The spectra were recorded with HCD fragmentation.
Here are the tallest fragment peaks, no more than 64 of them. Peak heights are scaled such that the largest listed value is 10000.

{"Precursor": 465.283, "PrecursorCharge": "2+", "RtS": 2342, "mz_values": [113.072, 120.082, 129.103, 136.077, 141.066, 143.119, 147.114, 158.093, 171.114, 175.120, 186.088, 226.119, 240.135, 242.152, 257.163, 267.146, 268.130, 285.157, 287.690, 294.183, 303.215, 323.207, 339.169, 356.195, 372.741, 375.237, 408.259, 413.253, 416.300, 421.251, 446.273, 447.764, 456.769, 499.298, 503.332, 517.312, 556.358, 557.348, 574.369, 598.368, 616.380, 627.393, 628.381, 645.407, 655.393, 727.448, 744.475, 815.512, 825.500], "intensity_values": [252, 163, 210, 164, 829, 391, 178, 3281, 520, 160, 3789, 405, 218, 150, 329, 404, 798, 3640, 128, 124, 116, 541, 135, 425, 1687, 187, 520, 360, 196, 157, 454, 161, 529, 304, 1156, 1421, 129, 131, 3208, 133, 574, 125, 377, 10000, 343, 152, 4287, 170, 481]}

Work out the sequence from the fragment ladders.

Precursor record: m/z 465.283 | charge 2+ | neutral mass 928.551 Da.

y ions read from the C-terminal end; the starting point is water plus a proton (19.018):
y1 147.114: +128.096 = K
y2 303.215: +156.101 = R
y3 416.300: +113.085 = L/I
y4 503.332: +87.032 = S
y5 574.369: +71.037 = A
y6 645.407: +71.038 = A
y7 744.475: +99.068 = V
y8 815.512: +71.037 = A
Intact peptide (MH+) less the final y ion: 114.05 = N

Reading from the N-terminal end, the b series starts at a proton (1.007):
b2 186.088: +185.081 = possibly A + N, or G + Q (order not shown)
b3 285.157: +99.069 = V
b4 356.195: +71.038 = A

Peptide: NAVAASLRK | calculated mass: 928.545 Da. Note that the steps do not separate L from I.

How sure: 99%
Identified fragments: y1-H2O (129.10) | int. AV-CO (143.12) | y1 (147.11) | a2 (158.09) | int. AV (171.11) | b2 (186.09) | int. AVA (242.15) | a3 (257.16) | b3-H2O (267.15) | b3-NH3 (268.13) | b3 (285.16) | y5^2 (287.69) | y2 (303.22) | y6^2 (323.21) | b4-NH3 (339.17) | b4 (356.20) | y7^2 (372.74) | y8^2 (408.26) | y3 (416.30) | precursor-NH3^2 (456.77) | y4 (503.33) | y5-H2O (556.36) | y5-NH3 (557.35) | y5 (574.37) | y6-H2O (627.39) | y6-NH3 (628.38) | y6 (645.41) | y7-NH3 (727.45) | y7 (744.48) | y8 (815.51)